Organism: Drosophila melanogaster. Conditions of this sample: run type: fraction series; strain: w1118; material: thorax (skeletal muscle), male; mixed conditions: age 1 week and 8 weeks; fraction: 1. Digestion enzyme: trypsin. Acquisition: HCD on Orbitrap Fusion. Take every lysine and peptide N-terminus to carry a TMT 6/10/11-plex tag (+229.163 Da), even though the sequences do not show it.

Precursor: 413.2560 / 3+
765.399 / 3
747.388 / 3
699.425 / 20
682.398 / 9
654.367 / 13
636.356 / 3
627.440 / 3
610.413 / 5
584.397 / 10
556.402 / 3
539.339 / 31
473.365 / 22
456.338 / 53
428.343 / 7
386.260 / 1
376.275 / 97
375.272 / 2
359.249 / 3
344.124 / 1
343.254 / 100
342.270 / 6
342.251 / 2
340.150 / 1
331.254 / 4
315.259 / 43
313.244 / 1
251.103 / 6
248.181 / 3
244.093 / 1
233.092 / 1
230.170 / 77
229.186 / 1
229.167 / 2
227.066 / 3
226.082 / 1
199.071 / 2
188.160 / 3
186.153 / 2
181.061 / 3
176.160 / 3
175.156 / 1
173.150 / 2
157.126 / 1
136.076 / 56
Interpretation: IGIADYK
Conf.: 0.75
Not ruled out: IIGADYK 0.15
These differ by one swap of neighbours.
Explained peaks (best match): Y immonium at 136.076, tag ion at 230.170, a1 at 315.259, b1 at 343.254, y1-NH3 at 359.249, y1 at 376.275, y2 at 539.339, a4 at 556.402, b4 at 584.397, y3-H2O at 636.356, y3 at 654.367, b5 at 699.425